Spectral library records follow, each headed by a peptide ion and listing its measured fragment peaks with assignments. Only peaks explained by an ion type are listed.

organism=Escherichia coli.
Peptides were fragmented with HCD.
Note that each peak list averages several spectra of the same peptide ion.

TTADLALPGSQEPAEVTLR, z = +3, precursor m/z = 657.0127
175.107 9 <a2>
175.119 16 <y1>
185.092 33 <b2-H2O>
203.102 15 <b2>
288.118 9 <TAD internal>
370.172 16 <PGSQ internal>
389.167 10 <b4>
389.250 10 <y3>
488.319 13 <y4>
555.277 15 <b6-H2O>
573.287 12 <b6>
617.361 13 <y5>
688.398 13 <y6>
785.451 100 <y7>
Assignment confidence: 99%

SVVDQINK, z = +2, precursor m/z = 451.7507
72.081 34 <imm(V)>
84.045 3 <imm(Q-NH3)>
84.081 8 <imm(K-NH3)>
86.097 21 <imm(L/I)>
87.056 5 <imm(N)>
101.071 7 <imm(Q)>
129.102 14 <y1-H2O>
130.086 4 <y1-NH3>
147.113 7 <y1>
159.113 100 <a2>
169.097 1 <b2-H2O>
187.108 26 <b2>
215.102 2 <VD internal>
243.145 1 <y2-H2O>
244.092 5 <DQ internal>
244.129 2 <y2-NH3>
261.155 14 <y2>
343.161 12 <VDQ internal>
357.176 2 <DQI internal>
374.240 4 <y3>
456.245 2 <VDQI internal>
484.288 1 <y4-H2O>
485.271 3 <y4-NH3>
502.298 4 <y4>
617.325 5 <y5>
716.391 6 <y6>
Assignment confidence: 99%